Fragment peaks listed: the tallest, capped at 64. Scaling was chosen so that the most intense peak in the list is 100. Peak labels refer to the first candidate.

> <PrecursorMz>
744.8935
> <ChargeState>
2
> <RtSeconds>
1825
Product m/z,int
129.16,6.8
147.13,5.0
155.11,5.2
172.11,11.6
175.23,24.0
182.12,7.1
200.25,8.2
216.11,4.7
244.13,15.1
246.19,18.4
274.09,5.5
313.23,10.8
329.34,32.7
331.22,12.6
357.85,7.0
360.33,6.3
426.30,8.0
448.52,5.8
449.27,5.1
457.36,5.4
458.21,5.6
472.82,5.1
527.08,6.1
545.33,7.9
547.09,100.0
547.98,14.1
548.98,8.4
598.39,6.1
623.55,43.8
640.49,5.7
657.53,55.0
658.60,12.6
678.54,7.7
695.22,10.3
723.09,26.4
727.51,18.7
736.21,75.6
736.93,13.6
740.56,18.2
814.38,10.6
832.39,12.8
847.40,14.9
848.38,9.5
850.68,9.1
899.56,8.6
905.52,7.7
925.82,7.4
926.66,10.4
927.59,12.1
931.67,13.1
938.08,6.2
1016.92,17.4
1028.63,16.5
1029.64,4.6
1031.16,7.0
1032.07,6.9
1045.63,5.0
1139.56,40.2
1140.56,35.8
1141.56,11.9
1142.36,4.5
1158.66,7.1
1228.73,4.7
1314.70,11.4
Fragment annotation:
175.23,y1
657.53,y6
472.82,y9^2+
1045.63,y10
623.55,y12^2+
244.13,b2
545.33,b5
832.39,b8
1314.70,b13
640.49,y6-NH3
926.66,y9-H2O
927.59,y9-NH3
1028.63,y10-NH3
1228.73,y12-NH3
426.30,b4-H2O
598.39,b6-H2O
814.38,b8-H2O
216.11,a2
313.23,y3-H2O or b3-H2O
331.22,b3 or y3
736.21,precursor-H2O^2+
658.60,y6 13C
1029.64,y10-NH3 13C
Likeliest peptide: NESLTATDGLRGVR (firm)
Modifications: none
Formula: C60H105N21O23
Precursor error: +2.2 ppm
Share of listed intensity explained: 40%
Backbone bonds with an ion: 5 of 13
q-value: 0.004
Source protein: SH3 and PX domain-containing protein 2A (SH3PXD2A, Q5TCZ1)
Location: 1000-1013
Species: Homo sapiens
Observed mass: 1487.772 Da
Residues the ladder does not order: N1-E2, S3-L4, A6-D8, G9-V13

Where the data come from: The sample is from Homo sapiens. Recorded for this sample: strain: MDA-MB-231; material: cell lysate; treatment: plated on fibrillar type I collagen; time: 90 min on collagen; extract: anti-GFP immunoprecipitation (GFP-Trap), on-bead digest. Protein cleavage by trypsin. Setup: Orbitrap Fusion, HCD. Fragment m/z values are accurate only to about 0.5.